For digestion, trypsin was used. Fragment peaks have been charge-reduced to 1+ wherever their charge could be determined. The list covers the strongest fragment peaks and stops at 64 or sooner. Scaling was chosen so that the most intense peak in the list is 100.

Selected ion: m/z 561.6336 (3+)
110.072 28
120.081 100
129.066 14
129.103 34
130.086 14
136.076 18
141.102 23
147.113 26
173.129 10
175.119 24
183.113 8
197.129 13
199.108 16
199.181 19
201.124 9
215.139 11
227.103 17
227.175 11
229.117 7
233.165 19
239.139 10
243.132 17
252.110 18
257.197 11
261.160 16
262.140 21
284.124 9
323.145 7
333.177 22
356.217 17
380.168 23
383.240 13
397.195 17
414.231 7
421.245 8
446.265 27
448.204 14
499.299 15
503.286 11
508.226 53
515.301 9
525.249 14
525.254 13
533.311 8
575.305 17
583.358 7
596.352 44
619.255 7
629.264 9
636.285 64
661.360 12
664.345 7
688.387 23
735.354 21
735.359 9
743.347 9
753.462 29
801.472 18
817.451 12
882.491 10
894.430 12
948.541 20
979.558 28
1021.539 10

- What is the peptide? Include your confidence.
  HNAGQQVFLIEIADK, 99%

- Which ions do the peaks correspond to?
  immonium H 110.072; immonium F 120.081; int. AG 129.066; y1-H2O 129.103; y1-NH3 130.086; y1 147.113; int. LI-CO 199.181; int. IE-CO 215.139; int. LI 227.175; int. FL-CO 233.165; int. IE 243.132; b2 252.110; int. FL 261.160; y2 262.140; b3 323.145; y3 333.177; int. LIE 356.217; b4 380.168; y4 446.265; int. FLIE 503.286; b5 508.226; y9-H2O++ 515.301; y5 575.305; b6-NH3 619.255; b6 636.285; y6 688.387; b7 735.354; y7 801.472; y8 948.541

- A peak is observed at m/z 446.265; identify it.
  Peak m/z 446.265 -> y4: the last 4 residues (IADK), charge 1+.

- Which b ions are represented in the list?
  b2, b3, b4, b5, b6 and b7.